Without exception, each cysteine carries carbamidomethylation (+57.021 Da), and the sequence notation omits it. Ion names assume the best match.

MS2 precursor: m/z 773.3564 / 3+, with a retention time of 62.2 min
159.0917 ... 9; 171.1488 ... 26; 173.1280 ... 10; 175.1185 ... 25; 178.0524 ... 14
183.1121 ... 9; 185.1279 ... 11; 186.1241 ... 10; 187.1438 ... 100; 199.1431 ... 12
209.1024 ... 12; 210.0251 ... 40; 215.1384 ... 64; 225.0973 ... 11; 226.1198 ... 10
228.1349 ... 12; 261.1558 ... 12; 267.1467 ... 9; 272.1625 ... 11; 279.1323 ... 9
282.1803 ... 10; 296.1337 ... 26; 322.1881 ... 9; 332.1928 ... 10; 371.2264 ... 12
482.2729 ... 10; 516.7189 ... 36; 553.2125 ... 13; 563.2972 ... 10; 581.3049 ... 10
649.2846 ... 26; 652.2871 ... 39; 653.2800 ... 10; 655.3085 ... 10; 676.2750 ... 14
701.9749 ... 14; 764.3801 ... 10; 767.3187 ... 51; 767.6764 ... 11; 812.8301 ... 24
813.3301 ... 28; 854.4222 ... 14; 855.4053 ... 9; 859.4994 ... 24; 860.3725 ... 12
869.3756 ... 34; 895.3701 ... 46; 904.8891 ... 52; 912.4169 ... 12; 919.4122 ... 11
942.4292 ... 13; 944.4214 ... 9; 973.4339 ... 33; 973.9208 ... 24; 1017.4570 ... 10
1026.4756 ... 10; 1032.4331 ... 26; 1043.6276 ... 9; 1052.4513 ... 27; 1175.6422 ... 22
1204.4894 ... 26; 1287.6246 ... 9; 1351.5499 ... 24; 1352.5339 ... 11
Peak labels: 175.1185 y1; 185.1279 LA internal; 187.1438 a2; 209.1024 HA internal; 215.1384 b2; 225.0973 SH internal; 296.1337 ASH internal; 322.1881 HAL internal; 516.7189 y8 2+; 553.2125 y4; 563.2972 b6-H2O; 581.3049 b6; 652.2871 y5; 676.2750 y11 2+; 701.9749 y18 3+; 767.3187 y6; 767.6764 p-NH3 3+; 812.8301 y13 2+; 813.3301 y13 2+ isotope; 854.4222 b8; 860.3725 y14-H2O 2+; 869.3756 y14 2+; 895.3701 y7; 904.8891 y15 2+; 973.4339 y16 2+; 1032.4331 y8; 1052.4513 y18 2+; 1204.4894 y10; 1351.5499 y11
Putative IDs:
* TLASHALCIFGDHQDVMSCR (high)
Mods: only the fixed ones | Mass error: +3.1 ppm | Precursor neutral mass: 2317.047 Da | Order taken from the database: T1-L2, A3-S4, G11-D12, M17-C19

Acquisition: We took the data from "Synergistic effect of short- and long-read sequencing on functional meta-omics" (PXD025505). Cleaved with trypsin. Spectra from Q Exactive HF.